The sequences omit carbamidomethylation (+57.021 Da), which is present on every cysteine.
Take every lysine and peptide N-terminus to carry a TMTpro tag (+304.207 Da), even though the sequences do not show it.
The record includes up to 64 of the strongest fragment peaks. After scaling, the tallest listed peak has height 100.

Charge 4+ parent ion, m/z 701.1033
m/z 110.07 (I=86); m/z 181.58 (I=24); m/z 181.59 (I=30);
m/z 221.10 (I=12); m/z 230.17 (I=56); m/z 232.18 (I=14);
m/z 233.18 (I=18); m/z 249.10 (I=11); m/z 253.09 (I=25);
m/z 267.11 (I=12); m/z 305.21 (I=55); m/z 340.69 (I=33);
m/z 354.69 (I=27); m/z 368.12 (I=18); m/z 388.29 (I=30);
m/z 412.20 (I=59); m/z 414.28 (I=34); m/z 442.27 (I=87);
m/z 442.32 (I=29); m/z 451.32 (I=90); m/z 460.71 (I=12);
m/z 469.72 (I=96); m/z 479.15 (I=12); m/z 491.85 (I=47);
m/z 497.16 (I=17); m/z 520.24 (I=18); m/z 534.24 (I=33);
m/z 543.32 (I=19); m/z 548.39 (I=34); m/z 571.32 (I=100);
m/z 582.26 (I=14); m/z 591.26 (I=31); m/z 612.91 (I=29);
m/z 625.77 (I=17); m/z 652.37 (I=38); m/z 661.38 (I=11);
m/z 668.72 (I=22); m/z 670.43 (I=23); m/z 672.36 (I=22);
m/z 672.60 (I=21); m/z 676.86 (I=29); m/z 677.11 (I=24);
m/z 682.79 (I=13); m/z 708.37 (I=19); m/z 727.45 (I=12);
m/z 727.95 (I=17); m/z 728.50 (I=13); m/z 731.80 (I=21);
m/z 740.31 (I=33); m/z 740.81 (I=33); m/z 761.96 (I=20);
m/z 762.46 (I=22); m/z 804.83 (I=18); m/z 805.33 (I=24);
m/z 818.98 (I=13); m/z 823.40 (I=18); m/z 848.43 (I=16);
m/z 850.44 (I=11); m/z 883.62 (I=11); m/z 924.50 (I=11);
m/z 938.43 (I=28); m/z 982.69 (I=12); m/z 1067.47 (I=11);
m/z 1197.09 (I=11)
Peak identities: 451.32 y1+ +K, 883.62 y2+ +K, 442.32 y2++, 982.69 y3+ +V, 491.85 y3++, 548.39 y4++ +I, 612.91 y5++ +E, 670.43 y6++ +D, 727.45 y7++ +N, 442.27 b1+ +H, 571.32 b2+ +E, 708.37 b3+ +H, 354.69 b3++, 823.40 b4+ +D, 412.20 b4++, 938.43 b5+ +D, 469.72 b5++, 1067.47 b6+ +E, 534.24 b6++, 591.26 b7++ +N, 761.96 y8-H3PO4++, 818.98 y9-H3PO4++, 460.71 b5-H2O++, 582.26 b7-H2O++, 625.77 b8-H3PO4++, 682.79 b9-H3PO4++, 740.31 b10-H3PO4++, 804.83 b11-H3PO4++, 414.28 a1+, 543.32 a2+, 249.10 internal-EH-H2O, 253.09 internal-HD, 267.11 internal-EH, 368.12 internal-HDD, 497.16 internal-EHDD, 110.07 Imm-H, 305.21 whole tag, 727.95 y7++ isotope, 740.81 b10-H3PO4++ isotope, 762.46 y8-H3PO4++ isotope, 805.33 b11-H3PO4++ isotope
Likeliest peptide: HEHDDENS(ph)NDEIVKK
Estimated confidence: 0.99
Next best: none in contention
Modifications: phosphorylation on S8
Precursor mass error: -0.3 ppm
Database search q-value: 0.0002
Source protein: Small subunit rRNA processing factor, putative (PF3D7_1207100, Q8I5X4)
Protein positions: 30-44
Organism: Plasmodium falciparum
Residues whose order the peaks leave open: none

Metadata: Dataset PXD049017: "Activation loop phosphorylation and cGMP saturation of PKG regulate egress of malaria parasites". The sample is from Plasmodium falciparum 3D7. The sample: strain: 3D7; material: schizonts; treatment: compound 2 for 2 h then washout for 15 min; extract: phosphopeptides (SMOAC TiO2 and Fe-NTA), high pH reversed-phase fraction; tmt mix: PKG-GFP control, pkg T695A and pkg T695E lines (rapamycin treated), 3 biological x 2 technical replicates; fraction: 4. Peptides were generated by digestion with trypsin. Fragmentation by HCD; spectra measured on Orbitrap Eclipse.